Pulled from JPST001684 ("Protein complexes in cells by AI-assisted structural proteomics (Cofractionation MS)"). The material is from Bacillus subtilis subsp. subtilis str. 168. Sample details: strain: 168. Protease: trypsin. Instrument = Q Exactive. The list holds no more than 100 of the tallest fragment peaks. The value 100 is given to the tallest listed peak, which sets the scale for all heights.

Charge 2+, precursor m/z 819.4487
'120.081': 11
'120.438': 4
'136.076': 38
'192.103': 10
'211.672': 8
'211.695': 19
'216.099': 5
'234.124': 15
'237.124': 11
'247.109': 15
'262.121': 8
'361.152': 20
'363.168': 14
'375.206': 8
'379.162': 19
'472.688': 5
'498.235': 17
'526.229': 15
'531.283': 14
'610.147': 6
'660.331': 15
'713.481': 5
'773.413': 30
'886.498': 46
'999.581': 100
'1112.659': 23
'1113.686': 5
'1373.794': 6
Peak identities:
mz,ion
120.081,imm F
136.076,imm Y
216.099,int TN
234.124,int NF-CO
237.124,a2
247.109,b2-H2O
262.121,int NF
361.152,b3-H2O
363.168,int TNF
379.162,b3
498.235,a4
526.229,b4
531.283,y4
660.331,y5
773.413,y6
886.498,y7
999.581,y8
1112.659,y9
Candidate: YTNFILIIEEINR (very strong)
Molecular formula: C76H120N18O22
Share of listed intensity explained: 84%
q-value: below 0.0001
Source protein: Type II restriction enzyme BsuMI component YdiS (ydiS, O34885)
Protein positions: 133-145
Precursor neutral mass: 1636.883 Da
Order not fixed by the main ion series: Y1-N3, E10-R13